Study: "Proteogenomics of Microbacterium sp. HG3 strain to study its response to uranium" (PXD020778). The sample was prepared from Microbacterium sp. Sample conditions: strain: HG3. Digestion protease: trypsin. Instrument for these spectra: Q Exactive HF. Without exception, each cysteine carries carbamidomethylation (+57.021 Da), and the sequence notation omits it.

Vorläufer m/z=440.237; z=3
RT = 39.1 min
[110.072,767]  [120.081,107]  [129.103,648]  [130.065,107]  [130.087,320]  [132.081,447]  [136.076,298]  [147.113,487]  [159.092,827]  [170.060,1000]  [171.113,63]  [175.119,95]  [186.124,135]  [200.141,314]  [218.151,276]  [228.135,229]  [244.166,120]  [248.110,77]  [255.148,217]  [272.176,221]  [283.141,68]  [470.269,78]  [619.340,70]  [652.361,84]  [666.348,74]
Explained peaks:
- y_1, 147.113
- y_2, 218.151
- b_2 2+, 129.103
- y_1-NH3, 130.087
- y_2-H2O, 200.141
- imm W, 159.092
Ranking:
1. KKVDNWAMQAK (confidence 85%)
2. WLGAHTGYTLAK with an M+1 precursor (confidence 10%)
More than one peptide fits the precursor and some of the fragments.
Mods: none; Bond coverage: 3 of 10